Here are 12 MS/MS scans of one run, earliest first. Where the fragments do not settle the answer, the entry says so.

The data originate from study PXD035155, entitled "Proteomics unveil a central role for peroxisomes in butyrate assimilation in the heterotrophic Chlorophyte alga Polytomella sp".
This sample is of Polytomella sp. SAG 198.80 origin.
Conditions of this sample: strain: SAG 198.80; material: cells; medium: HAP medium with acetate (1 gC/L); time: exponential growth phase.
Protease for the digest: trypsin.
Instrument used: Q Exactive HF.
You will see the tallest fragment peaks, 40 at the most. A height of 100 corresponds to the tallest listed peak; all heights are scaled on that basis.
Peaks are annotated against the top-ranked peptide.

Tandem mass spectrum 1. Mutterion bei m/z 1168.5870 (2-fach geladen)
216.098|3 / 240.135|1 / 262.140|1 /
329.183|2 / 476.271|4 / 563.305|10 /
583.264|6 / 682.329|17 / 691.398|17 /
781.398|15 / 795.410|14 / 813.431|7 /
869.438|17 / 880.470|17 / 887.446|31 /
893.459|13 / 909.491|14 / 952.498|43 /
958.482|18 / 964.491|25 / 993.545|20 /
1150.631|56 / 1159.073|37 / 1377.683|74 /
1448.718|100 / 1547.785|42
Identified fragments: y(2) at 262.140, y(4) at 476.271, y(5) at 563.305, y(6) at 691.398, y(8) at 893.459, y(9) at 964.491, y(13) at 1377.683, y(14) at 1448.718, y(15) at 1547.785, b(2) at 216.098, b(3) at 329.183, b(8) at 887.446, b(9) at 958.482, b(8)-H2O at 869.438, precursor-H2O(2+) at 1159.073
Candidate: NTLSDEKVAGQIDASDKSTIDK at M+1
P(correct): 99%
PTMs: none
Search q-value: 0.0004
Measured neutral mass: 2335.159 Da (M+1 peak)

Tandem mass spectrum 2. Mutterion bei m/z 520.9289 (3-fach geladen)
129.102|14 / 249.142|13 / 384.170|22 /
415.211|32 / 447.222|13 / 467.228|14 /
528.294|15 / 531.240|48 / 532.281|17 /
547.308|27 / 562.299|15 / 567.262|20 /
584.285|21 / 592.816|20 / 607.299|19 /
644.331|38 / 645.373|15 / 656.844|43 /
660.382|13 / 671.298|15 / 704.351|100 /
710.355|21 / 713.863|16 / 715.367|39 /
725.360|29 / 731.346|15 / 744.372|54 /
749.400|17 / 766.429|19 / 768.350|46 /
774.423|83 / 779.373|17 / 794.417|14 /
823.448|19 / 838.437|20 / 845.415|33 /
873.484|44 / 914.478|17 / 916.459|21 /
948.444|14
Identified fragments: y(3) at 415.211, y(4) at 528.294, y(6) at 744.372, y(7) at 845.415, y(8) at 916.459, b(3) at 384.170, b(4) at 531.240, b(5) at 644.331, b(6) at 715.367, y(1)-H2O at 129.102, int SEIH at 467.228
Candidate: VHM[+15.9949]FLATSEIHMK at M+1
P(correct): 98%
PTMs: oxidation on M3
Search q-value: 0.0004
Measured neutral mass: 1559.765 Da (M+1 peak)

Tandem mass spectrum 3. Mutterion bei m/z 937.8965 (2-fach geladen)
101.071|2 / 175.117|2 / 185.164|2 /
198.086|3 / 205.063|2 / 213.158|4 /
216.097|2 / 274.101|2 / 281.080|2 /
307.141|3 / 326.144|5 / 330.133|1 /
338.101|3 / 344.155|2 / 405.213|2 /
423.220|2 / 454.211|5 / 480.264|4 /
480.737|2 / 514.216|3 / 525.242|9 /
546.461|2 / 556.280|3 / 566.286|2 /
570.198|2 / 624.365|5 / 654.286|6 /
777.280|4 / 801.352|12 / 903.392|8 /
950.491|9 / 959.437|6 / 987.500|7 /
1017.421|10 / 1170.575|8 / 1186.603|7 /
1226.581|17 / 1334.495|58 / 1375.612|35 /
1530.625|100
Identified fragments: y(2) at 307.141, y(3) at 454.211, y(4) at 525.242, y(5) at 654.286, y(6) at 801.352, y(8) at 1017.421, y(11) at 1334.495, y(13) at 1530.625, b(2) at 216.097, b(3) at 344.155, b(2)-H2O at 198.086, b(3)-H2O at 326.144, immonium Q at 101.071
Candidate: NTQPVSDDSEFEAFC[+57.0215]K at M+1
P(correct): 99%
PTMs: carbamidomethylation on C15
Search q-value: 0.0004
Measured neutral mass: 1873.778 Da (M+1 peak)

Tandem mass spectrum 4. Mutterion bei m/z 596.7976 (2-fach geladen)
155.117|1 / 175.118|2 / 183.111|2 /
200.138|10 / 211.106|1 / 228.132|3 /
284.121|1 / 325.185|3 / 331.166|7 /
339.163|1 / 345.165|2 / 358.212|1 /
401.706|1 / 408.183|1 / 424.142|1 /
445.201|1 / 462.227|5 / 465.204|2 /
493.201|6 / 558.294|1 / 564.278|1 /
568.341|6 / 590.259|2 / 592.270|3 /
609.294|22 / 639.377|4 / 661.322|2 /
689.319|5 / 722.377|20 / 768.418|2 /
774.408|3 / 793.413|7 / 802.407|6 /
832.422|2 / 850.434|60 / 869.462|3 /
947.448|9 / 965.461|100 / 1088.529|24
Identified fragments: y(1) at 175.118, y(4) at 462.227, y(5) at 609.294, y(6) at 722.377, y(7) at 793.413, y(8) at 850.434, y(9) at 965.461, b(2) at 228.132, y(4)-NH3 at 445.201, y(5)-NH3 at 592.270, y(8)-H2O at 832.422, y(9)-H2O at 947.448, b(2)-NH3 at 211.106, a(2) at 200.138
Candidate: NLN[+0.9840]GAIFSAER
P(correct): 99%
PTMs: deamidation on N3
Mass error: -6.5 ppm
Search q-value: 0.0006
Measured neutral mass: 1191.581 Da

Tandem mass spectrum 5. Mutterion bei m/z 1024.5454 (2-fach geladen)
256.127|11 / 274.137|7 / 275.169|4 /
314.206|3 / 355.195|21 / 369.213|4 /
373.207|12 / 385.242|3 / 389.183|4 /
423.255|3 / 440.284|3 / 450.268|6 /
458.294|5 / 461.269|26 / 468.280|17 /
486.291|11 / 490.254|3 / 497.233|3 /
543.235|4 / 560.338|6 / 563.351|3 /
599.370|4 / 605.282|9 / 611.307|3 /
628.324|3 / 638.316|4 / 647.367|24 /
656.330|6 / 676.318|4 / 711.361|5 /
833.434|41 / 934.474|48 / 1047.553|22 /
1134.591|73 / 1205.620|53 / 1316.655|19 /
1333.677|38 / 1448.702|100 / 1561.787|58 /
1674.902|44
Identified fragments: y(2) at 275.169, y(4) at 461.269, y(5) at 560.338, y(6) at 647.367, y(8) at 833.434, y(9) at 934.474, y(10) at 1047.553, y(11) at 1134.591, y(12) at 1205.620, y(13) at 1333.677, y(14) at 1448.702, y(15) at 1561.787, y(16) at 1674.902, b(3) at 274.137, b(4) at 373.207, b(5) at 486.291, b(6) at 599.370, y(13)-NH3 at 1316.655, b(3)-H2O at 256.127, b(4)-H2O at 355.195, b(5)-H2O at 468.280, a(5) at 458.294, int TVL at 314.206, int ATVL at 385.242
Candidate: TATVLIDQASLTGESVSVQK at M+1
P(correct): 99%
PTMs: none
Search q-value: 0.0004
Measured neutral mass: 2047.076 Da (M+1 peak)

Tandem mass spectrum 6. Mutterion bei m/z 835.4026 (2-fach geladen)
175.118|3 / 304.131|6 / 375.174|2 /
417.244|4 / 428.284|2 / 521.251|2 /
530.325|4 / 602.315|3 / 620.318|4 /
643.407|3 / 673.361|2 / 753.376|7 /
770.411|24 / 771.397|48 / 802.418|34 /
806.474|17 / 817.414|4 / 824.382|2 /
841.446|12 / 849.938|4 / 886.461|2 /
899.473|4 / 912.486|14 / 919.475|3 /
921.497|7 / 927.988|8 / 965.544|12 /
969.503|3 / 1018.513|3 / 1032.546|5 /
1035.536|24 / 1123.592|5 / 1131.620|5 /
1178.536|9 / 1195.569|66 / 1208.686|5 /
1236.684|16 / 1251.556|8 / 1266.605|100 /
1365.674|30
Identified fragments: y(1) at 175.118, y(3) at 417.244, y(4) at 530.325, y(5) at 643.407, y(6) at 806.474, y(7) at 921.497, y(8) at 1035.536, y(9) at 1195.569, y(10) at 1266.605, y(11) at 1365.674, b(3) at 304.131, y(8)-NH3 at 1018.513, y(9)-NH3 at 1178.536
Candidate: VGM[+15.9949]VAC[+57.0215]NDYLLLER at M+1
P(correct): 99%
PTMs: oxidation on M3 and carbamidomethylation on C6
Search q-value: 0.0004
Measured neutral mass: 1668.791 Da (M+1 peak)

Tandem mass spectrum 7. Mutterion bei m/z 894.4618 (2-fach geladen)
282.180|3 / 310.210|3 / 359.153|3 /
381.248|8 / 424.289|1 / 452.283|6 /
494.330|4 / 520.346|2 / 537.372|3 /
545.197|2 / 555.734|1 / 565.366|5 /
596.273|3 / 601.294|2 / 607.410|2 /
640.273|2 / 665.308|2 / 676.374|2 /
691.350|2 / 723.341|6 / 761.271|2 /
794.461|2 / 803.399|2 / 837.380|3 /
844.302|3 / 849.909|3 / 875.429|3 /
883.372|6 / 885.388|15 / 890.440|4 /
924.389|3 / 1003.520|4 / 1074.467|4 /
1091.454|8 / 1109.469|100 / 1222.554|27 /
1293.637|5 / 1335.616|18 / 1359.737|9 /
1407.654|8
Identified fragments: y(7) at 723.341, y(8) at 883.372, y(10) at 1109.469, y(11) at 1222.554, y(12) at 1335.616, b(3) at 282.180, b(4) at 381.248, b(5) at 452.283, b(6) at 565.366, y(10)-H2O at 1091.454, a(5) at 424.289, a(6) at 537.372, int PIV at 310.210, int PIVAL at 494.330, int PEC[+57.0215]GT at 545.197, int PIVALL at 607.410
Candidate: APIVALLPEC[+57.0215]GTSETTK at M+1
P(correct): 90%
PTMs: carbamidomethylation on C10
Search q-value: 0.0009
Measured neutral mass: 1786.909 Da (M+1 peak)

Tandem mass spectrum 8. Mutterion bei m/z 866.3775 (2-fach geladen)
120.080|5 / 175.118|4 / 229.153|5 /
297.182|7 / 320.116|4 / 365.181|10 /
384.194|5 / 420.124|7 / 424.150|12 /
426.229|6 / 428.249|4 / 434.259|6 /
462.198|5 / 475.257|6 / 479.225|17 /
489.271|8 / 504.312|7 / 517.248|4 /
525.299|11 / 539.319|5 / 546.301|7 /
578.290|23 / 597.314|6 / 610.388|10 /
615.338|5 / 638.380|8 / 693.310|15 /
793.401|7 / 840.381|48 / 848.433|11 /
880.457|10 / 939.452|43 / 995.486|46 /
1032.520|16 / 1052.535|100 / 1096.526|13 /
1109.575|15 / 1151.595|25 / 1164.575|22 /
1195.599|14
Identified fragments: y(3) at 365.181, y(4) at 479.225, y(5) at 578.290, y(6) at 693.310, y(7) at 840.381, y(8) at 939.452, y(9) at 1052.535, y(10) at 1151.595, y(4)-NH3 at 462.198, immonium F at 120.080
Candidate: GSDC[+57.0215]C[+57.0215]VLVFDVNSMK at M+1
P(correct): 99%
PTMs: carbamidomethylation on C4 and carbamidomethylation on C5
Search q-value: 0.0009
Measured neutral mass: 1730.740 Da (M+1 peak)

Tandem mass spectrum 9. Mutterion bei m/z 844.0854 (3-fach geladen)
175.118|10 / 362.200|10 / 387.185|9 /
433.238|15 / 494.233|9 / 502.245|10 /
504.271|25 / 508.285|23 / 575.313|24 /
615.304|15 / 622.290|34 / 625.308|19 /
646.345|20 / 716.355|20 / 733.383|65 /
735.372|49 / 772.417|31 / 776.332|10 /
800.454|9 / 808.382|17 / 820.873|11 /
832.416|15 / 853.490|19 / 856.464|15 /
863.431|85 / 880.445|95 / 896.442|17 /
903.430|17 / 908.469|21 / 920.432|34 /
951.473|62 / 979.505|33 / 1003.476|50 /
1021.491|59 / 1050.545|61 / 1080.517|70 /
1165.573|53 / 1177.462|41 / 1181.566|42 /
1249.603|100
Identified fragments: y(3) at 362.200, y(4) at 433.238, y(5) at 504.271, y(6) at 575.313, y(7) at 646.345, y(8) at 733.383, y(9) at 880.445, y(10) at 951.473, y(11) at 1080.517, y(12) at 1181.566, b(5) at 494.233, b(6) at 622.290, b(7) at 735.372, b(8) at 863.431, b(10) at 1021.491, b(12) at 1249.603, b(12)(2+) at 625.308, y(8)-NH3 at 716.355, b(9)-NH3 at 903.430, b(10)-H2O at 1003.476, b(10)-H2O(2+) at 502.245, int GTLD at 387.185
Candidate: GAVEHQLQGTLDVTEAFSAAAASQK at M+1
P(correct): 99%
PTMs: none
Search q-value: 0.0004
Measured neutral mass: 2529.234 Da (M+1 peak)

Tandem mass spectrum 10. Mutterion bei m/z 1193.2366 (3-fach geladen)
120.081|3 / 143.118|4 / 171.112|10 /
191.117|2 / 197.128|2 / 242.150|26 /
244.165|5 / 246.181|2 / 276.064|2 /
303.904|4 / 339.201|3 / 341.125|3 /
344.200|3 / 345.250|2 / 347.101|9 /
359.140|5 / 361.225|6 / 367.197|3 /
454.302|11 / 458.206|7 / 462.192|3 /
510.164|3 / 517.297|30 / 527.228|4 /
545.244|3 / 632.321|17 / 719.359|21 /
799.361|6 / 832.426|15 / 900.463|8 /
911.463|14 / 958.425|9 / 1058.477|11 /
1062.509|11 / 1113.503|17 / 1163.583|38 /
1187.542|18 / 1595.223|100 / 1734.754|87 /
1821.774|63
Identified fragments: y(2) at 246.181, y(3) at 345.250, y(5) at 517.297, y(6) at 632.321, y(7) at 719.359, y(8) at 832.426, y(11) at 1163.583, y(30)(2+) at 1595.223, b(2) at 171.112, b(3) at 242.150, a(2) at 143.118, precursor-NH3(3+) at 1187.542, int PTC[+57.0215]-H2O at 341.125, int PTC[+57.0215] at 359.140, int PTC[+57.0215]V at 458.206, immonium F at 120.081
Candidate: GIAFPTC[+57.0215]VSINGVVGHFSPTEEDTTELSN[+0.9840]GDVVK
P(correct): 90%
PTMs: carbamidomethylation on C7 and deamidation on N29
Mass error: -1.4 ppm
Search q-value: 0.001
Measured neutral mass: 3576.688 Da

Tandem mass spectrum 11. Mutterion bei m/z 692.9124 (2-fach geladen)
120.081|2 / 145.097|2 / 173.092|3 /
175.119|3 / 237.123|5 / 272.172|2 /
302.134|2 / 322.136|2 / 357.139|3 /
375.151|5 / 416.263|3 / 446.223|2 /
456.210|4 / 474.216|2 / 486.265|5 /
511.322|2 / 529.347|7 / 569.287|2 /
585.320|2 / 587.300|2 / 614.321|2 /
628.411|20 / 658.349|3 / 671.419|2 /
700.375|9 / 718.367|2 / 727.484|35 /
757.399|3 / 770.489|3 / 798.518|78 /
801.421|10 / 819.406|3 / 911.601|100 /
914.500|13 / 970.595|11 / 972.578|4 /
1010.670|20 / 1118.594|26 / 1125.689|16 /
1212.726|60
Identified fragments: y(1) at 175.119, y(3) at 416.263, y(4) at 529.347, y(5) at 628.411, y(6) at 727.484, y(7) at 798.518, y(8) at 911.601, b(5) at 474.216, b(6) at 587.300, b(7) at 658.349, b(8) at 757.399, b(5)-H2O at 456.210, b(6)-H2O at 569.287, a(5) at 446.223
Candidate: SASDILAVVLLQR
P(correct): 75%
Alternatives: none of these (25%)
Measured neutral mass: 1383.810 Da

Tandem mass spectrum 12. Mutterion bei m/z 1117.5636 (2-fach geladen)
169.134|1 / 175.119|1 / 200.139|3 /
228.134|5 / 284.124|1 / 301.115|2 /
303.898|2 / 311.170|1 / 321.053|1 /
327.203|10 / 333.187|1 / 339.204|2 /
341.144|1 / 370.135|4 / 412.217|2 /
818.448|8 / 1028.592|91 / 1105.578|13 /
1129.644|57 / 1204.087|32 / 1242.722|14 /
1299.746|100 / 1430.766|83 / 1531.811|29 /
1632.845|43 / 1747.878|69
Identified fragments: y(1) at 175.119, y(3) at 333.187, y(8) at 818.448, y(10) at 1028.592, y(11) at 1129.644, y(12) at 1242.722, y(13) at 1299.746, y(14) at 1430.766, y(15) at 1531.811, y(17) at 1747.878, b(3) at 301.115, b(4)-H2O at 370.135, int PLAG at 339.204
Candidate: N[+0.9840]GQSVDTTMGLTPLAGLIMGTR
P(correct): 75%
Alternatives: NGQ[+0.9840]SVDTTMGLTPLAGLIMGTR (10%); none of these (15%)
Measured neutral mass: 2233.113 Da